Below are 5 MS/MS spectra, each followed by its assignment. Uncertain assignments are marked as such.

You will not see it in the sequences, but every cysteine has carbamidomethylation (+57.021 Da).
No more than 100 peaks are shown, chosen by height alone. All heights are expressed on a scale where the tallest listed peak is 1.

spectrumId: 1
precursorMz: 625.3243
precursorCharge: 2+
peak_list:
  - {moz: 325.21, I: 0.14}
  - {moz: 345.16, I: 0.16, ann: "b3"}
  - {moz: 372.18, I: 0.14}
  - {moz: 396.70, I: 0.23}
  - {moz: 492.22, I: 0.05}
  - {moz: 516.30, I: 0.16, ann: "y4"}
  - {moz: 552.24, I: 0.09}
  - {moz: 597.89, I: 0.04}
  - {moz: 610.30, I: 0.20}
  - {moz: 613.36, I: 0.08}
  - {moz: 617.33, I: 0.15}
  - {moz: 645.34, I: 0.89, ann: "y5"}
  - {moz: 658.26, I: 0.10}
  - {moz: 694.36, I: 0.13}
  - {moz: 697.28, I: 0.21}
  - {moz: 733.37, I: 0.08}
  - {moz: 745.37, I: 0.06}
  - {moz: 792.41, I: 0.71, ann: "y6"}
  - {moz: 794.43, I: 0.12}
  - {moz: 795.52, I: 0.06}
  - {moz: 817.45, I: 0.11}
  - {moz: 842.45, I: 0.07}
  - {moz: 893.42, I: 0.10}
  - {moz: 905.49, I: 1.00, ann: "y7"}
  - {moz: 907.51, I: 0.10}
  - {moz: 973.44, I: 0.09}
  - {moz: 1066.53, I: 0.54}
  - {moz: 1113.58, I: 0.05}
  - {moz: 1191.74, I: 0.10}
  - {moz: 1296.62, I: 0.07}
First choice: ALCIFEMPLR (high, 90%)
Mods: only the fixed ones
Error: -1.5 ppm
Protein's organism: Mus musculus
Observed mass: 1248.634 Da

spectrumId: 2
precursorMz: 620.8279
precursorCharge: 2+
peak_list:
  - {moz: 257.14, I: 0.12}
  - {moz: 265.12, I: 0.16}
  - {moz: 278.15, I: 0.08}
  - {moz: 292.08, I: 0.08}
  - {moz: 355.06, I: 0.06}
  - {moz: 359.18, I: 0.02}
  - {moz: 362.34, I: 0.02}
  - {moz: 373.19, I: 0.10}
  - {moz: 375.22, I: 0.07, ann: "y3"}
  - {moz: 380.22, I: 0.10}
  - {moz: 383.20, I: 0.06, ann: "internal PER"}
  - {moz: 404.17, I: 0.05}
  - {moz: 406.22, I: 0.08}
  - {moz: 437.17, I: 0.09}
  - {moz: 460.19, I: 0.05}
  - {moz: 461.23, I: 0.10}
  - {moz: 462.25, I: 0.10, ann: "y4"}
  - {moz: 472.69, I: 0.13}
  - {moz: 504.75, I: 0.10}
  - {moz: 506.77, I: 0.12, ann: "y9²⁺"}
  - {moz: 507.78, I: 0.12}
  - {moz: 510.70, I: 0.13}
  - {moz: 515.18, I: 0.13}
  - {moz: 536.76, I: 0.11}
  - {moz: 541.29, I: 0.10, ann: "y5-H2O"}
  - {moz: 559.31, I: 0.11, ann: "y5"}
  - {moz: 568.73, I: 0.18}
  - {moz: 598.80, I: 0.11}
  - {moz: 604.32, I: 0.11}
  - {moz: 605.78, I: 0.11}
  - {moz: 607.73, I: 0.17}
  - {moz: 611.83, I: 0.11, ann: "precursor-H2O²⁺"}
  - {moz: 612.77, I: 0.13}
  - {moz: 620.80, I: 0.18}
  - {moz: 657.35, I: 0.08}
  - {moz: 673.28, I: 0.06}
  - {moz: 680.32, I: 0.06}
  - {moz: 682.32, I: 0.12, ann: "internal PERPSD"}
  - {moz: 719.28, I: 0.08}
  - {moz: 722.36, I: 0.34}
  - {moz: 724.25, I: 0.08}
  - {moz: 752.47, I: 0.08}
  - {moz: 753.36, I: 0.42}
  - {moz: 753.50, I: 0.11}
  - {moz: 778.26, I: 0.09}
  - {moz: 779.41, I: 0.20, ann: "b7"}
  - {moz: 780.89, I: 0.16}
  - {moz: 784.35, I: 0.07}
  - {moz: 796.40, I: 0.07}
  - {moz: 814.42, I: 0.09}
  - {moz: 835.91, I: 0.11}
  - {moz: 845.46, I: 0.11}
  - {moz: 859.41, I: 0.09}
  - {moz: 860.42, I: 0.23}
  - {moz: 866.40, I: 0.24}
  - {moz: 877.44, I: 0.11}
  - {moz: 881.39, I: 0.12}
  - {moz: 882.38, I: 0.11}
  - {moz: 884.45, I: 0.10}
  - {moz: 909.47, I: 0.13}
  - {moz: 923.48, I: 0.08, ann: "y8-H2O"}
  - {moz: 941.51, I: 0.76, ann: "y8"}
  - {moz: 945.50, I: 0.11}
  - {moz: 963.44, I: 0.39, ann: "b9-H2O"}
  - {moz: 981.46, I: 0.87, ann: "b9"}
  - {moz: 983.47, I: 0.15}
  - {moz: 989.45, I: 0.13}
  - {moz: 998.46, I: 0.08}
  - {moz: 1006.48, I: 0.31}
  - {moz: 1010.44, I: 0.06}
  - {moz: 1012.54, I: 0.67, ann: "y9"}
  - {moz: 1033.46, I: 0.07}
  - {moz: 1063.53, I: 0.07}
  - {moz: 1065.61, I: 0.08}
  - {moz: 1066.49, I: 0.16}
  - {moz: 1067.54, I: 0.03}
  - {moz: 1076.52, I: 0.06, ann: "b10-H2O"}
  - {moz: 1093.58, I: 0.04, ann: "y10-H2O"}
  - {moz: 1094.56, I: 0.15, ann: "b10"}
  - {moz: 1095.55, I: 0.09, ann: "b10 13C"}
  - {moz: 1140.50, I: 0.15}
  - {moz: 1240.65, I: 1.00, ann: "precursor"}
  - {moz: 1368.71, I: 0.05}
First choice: EVAPERPSDLK (very high, 99%)
Mods: none
Error: -3.8 ppm
Protein's organism: Mus musculus
Observed mass: 1239.641 Da

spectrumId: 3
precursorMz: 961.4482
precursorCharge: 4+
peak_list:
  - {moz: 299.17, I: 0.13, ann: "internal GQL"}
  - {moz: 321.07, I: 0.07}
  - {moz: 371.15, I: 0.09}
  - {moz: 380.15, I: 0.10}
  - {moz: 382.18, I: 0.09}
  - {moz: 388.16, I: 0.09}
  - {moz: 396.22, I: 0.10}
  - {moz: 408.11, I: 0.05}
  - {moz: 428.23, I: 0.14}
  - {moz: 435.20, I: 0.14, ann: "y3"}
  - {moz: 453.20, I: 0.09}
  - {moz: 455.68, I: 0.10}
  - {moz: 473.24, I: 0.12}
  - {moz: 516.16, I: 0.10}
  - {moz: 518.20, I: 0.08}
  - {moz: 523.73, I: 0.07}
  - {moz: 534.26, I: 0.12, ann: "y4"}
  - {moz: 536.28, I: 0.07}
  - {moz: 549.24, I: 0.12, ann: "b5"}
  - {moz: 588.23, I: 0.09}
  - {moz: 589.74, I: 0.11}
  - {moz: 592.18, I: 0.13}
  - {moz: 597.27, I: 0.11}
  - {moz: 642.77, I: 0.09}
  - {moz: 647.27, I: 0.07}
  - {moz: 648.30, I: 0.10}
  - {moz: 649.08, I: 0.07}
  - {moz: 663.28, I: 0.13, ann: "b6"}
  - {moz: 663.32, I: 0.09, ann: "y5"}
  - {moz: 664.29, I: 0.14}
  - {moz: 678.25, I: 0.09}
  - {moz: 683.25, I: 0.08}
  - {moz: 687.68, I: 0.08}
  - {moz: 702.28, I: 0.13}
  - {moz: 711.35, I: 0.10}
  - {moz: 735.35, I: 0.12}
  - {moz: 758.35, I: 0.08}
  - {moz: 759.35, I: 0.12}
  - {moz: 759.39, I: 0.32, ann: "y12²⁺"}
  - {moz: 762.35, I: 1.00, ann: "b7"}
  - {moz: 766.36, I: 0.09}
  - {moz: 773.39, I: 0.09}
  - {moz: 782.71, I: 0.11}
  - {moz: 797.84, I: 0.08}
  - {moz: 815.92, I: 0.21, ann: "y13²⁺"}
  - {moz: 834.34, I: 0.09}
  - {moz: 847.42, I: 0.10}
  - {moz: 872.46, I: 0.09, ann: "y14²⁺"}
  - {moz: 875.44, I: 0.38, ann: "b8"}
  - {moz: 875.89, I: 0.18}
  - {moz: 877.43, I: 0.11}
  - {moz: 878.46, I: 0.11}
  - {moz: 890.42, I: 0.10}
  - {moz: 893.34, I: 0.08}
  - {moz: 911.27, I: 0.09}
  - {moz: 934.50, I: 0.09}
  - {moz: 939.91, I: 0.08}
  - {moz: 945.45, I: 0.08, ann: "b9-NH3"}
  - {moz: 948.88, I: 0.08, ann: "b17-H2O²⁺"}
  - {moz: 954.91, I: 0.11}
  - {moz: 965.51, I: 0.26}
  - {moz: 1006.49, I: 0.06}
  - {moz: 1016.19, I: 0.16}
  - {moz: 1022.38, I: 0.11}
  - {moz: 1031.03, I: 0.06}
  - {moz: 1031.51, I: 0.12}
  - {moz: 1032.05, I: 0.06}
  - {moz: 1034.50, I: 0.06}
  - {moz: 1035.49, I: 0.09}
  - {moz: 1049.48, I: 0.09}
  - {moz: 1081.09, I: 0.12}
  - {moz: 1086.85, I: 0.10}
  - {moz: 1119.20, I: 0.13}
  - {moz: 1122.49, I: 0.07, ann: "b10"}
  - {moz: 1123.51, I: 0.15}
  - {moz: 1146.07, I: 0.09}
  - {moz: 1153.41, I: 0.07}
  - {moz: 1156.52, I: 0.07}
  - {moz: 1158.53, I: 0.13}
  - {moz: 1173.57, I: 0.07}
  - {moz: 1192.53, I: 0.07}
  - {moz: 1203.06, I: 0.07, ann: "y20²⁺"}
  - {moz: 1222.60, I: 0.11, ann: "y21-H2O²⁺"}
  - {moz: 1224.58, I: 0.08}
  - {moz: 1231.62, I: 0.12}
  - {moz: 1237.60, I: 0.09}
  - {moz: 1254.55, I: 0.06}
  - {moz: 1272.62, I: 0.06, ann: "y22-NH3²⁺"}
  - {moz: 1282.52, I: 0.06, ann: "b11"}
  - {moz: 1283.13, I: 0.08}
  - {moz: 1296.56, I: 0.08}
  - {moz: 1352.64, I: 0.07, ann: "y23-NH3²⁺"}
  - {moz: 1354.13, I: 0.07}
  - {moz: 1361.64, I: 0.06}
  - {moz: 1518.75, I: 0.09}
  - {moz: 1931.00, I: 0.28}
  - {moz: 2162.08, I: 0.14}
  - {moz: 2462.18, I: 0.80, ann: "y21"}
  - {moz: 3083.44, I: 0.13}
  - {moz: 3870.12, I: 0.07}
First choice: AHENPNVISCCVGDETMGQLLPHLHEQLEVCQK (high, 90%)
Mods: only the fixed ones
Error: -0.2 ppm
Protein's organism: Mus musculus
Observed mass: 3841.764 Da

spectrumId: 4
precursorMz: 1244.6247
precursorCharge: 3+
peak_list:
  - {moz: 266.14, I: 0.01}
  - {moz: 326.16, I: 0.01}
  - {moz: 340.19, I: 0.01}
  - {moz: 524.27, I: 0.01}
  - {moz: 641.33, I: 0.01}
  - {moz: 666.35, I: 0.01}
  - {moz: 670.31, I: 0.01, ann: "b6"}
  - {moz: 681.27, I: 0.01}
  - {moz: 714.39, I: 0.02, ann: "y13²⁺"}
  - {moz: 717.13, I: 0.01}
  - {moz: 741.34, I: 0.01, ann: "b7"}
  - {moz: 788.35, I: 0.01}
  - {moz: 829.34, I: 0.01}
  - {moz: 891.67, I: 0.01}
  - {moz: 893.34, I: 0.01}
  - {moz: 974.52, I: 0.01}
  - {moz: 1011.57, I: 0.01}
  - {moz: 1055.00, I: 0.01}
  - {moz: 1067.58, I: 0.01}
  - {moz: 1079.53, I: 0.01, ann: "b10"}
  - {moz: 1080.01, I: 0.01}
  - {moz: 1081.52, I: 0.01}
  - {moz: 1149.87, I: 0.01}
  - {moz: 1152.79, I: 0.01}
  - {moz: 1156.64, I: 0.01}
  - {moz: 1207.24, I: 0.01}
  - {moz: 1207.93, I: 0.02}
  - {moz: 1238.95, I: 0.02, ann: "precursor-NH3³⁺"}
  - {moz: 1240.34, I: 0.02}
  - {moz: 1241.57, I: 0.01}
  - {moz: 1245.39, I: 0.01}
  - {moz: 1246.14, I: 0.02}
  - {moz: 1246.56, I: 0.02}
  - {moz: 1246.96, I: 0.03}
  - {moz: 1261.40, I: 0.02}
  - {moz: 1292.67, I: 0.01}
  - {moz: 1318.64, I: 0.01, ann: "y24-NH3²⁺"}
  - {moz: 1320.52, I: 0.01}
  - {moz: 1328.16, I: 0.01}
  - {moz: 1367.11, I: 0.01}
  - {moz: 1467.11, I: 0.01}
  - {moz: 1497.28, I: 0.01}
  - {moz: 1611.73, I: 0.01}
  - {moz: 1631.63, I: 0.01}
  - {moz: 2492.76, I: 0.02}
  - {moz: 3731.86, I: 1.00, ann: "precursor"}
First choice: SPVEQEAPLQAPESHFETIVDTPPIHEVQPAPNK (low, 60%) / another sequence or form (low, 40%)
Observed mass: 3730.852 Da

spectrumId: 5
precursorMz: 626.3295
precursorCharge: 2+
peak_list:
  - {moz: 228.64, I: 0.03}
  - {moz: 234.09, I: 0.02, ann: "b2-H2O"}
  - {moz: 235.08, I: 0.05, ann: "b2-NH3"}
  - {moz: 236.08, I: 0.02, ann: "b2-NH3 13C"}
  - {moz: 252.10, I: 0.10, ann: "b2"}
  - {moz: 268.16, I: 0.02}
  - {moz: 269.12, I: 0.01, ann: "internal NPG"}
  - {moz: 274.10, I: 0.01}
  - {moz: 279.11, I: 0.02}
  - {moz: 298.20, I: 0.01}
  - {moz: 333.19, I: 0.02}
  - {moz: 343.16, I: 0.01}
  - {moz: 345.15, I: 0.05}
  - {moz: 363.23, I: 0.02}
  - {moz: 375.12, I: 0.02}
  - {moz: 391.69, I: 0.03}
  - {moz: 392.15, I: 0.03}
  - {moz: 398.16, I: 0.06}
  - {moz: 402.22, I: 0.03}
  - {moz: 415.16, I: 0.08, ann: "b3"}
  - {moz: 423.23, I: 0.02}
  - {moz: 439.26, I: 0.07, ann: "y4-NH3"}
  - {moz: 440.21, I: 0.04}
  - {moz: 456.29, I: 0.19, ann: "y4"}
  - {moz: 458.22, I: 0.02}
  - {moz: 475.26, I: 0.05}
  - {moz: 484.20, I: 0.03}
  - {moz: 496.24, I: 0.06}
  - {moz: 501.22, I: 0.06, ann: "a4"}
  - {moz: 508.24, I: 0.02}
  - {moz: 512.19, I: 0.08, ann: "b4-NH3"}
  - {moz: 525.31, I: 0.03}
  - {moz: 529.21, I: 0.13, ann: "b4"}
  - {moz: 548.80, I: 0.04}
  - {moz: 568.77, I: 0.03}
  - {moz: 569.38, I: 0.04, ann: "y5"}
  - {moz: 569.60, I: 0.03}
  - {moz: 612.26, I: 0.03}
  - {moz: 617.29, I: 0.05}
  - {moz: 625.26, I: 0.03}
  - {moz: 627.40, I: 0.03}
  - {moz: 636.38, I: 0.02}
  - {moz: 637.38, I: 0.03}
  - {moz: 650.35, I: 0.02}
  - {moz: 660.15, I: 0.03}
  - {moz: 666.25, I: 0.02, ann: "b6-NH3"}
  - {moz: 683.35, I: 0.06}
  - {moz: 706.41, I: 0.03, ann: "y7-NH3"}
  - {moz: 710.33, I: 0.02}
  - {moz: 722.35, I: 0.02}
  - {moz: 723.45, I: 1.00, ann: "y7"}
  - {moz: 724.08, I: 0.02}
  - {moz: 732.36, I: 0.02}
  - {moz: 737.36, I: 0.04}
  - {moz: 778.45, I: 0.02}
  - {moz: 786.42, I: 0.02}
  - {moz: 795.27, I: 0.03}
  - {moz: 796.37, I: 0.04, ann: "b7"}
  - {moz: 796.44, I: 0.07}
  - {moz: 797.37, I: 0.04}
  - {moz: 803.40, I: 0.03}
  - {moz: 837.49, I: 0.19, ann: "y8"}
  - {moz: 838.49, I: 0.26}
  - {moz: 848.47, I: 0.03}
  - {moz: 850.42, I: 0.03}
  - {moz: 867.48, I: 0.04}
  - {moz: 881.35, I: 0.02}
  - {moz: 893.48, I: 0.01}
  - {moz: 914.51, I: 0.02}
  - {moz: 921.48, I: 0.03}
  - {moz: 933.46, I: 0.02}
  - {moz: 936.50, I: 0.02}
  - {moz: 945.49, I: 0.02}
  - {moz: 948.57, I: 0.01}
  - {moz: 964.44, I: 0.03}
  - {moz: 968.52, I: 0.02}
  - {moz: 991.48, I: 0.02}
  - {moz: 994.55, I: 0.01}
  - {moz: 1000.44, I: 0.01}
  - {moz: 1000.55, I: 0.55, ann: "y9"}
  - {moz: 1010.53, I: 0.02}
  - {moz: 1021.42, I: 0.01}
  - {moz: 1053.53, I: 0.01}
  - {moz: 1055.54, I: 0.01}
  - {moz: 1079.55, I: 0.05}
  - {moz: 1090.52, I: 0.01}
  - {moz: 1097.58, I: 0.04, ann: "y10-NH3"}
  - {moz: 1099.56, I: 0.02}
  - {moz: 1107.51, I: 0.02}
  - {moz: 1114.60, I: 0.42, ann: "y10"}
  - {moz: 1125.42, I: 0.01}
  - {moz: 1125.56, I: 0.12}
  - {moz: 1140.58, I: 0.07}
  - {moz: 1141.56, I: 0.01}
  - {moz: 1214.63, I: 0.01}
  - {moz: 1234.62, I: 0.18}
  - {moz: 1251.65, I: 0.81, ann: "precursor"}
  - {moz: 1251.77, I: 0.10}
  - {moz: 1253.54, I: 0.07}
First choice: HNYNPGLPALR (very high, 99%)
Mods: none
Error: -6.0 ppm
Protein's organism: Mus musculus
Observed mass: 1250.644 Da

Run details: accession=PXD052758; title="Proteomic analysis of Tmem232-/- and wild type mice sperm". This sample is of Mus musculus origin. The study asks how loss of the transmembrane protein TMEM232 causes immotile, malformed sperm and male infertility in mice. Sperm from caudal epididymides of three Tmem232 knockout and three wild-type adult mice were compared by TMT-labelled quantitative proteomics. The proteins were cleaved with trypsin. Analysis was carried out on timsTOF Pro. The peak lists were processed by MaxQuant, which moves fragments of known charge to their 1+ m/z.